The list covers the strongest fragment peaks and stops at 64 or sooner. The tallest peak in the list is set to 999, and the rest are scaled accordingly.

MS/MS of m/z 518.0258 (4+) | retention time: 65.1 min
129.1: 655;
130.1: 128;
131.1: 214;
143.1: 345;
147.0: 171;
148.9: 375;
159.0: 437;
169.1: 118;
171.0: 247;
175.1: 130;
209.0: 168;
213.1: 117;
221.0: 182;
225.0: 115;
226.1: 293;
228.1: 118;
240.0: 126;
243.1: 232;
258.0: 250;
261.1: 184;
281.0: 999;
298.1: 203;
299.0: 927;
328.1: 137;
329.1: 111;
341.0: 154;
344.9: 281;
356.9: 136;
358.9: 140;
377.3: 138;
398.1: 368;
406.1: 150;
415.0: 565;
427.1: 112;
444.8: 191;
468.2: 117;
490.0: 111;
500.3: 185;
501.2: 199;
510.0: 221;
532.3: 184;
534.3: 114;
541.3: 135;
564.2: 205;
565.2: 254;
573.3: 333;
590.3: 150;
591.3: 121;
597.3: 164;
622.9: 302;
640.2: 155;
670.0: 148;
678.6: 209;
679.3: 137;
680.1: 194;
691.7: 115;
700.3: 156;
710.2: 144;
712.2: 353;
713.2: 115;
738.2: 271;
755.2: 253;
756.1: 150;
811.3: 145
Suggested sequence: TGVAVNK(+43.01)PAEFTVDAKHGGK
Reliability: 70%
Observed mass: 2068.074 Da
Fragment annotation: 147.0 (y1); 261.1 (y3); 398.1 (y4); 597.3 (y6); 712.2 (y7); 811.3 (y8); 159.0 (b2); 258.0 (b3); 622.9 (b18^3); 129.1 (y1-18); 243.1 (y3-18); 240.0 (b3-18); 131.1 (a2 or y3^2); 679.3 (b13^2 or y13^2)

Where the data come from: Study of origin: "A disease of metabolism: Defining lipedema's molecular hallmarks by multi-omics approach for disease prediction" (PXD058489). Species sampled: Homo sapiens. The sample: run type: fraction series; material: subcutaneous adipose tissue; fraction: gel slice 1. The proteins were cleaved with trypsin. For these measurements the instrument was Orbitrap Fusion Lumos. Fragment tolerance: 0.5 m/z.